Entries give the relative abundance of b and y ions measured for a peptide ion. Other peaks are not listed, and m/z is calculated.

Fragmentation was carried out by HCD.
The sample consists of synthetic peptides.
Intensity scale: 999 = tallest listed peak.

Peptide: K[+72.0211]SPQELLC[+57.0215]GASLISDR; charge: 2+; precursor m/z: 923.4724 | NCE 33
175.119[498] [y1]
288.155[331] [b2]
290.146[75] [y2]
377.178[792] [y3]
385.208[84] [b3]
490.262[304] [y4]
513.267[68] [b4]
602.821[14] [y11²⁺]
603.346[140] [y5]
642.309[112] [b5]
690.378[401] [y6]
755.393[103] [b6]
761.415[216] [y7]
818.437[999] [y8]
868.477[49] [b7]
1085.530[16] [b9]

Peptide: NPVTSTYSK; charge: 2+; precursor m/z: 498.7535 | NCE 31
147.113[331] [y1]
212.103[299] [b2]
234.145[380] [y2]
311.171[297] [b3]
343.671[34] [y6²⁺]
397.208[226] [y3]
412.219[4] [b4]
441.732[693] [y8²⁺]
585.288[774] [y5]
686.336[999] [y6]
763.362[18] [b7]
785.404[493] [y7]
882.457[52] [y8]

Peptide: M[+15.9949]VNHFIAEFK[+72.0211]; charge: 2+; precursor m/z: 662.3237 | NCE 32
110.071[999] [imm H]
247.111[393] [b2]
340.187[88] [y5²⁺]
361.154[229] [b3]
415.205[78] [b7²⁺]
482.250[203] [y7²⁺]
495.245[185] [y3]
498.213[371] [b4]
539.272[245] [y8²⁺]
566.282[521] [y4]
588.806[204] [y9²⁺]
645.281[970] [b5]
679.366[645] [y5]
758.365[307] [b6]
826.435[348] [y6]
829.403[708] [b7]
958.445[61] [b8]
963.493[402] [y7]
1077.536[688] [y8]
1105.514[8] [b9]
1176.605[39] [y9]

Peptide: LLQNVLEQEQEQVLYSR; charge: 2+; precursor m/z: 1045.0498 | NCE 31
175.119[579] [y1]
227.175[188] [b2]
262.151[504] [y2]
355.234[376] [b3]
425.214[999] [y3]
469.277[368] [b4]
538.298[593] [y4]
568.345[601] [b5]
637.367[277] [y5]
640.318[73] [y10²⁺]
681.429[132] [b6]
704.839[38] [y11²⁺]
761.381[59] [y12²⁺]
765.425[488] [y6]
810.472[57] [b7]
894.468[253] [y7]
938.531[32] [b8]
988.508[50] [y16²⁺]
1022.527[235] [y8]
1067.573[36] [b9]
1151.569[355] [y9]
1279.628[417] [y10]
1408.670[586] [y11]
1452.733[27] [b12]
1521.754[533] [y12]
1620.823[82] [y13]
1664.885[83] [b14]
1734.866[159] [y14]
1862.924[71] [y15]

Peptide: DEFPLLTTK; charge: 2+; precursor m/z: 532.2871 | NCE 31
147.113[136] [y1]
245.077[999] [b2]
248.160[81] [y2]
336.718[137] [y6²⁺]
349.208[201] [y3]
392.145[40] [b3]
410.252[9] [y7²⁺]
462.292[149] [y4]
489.198[22] [b4]
575.376[75] [y5]
672.429[542] [y6]
715.366[16] [b6]
819.497[96] [y7]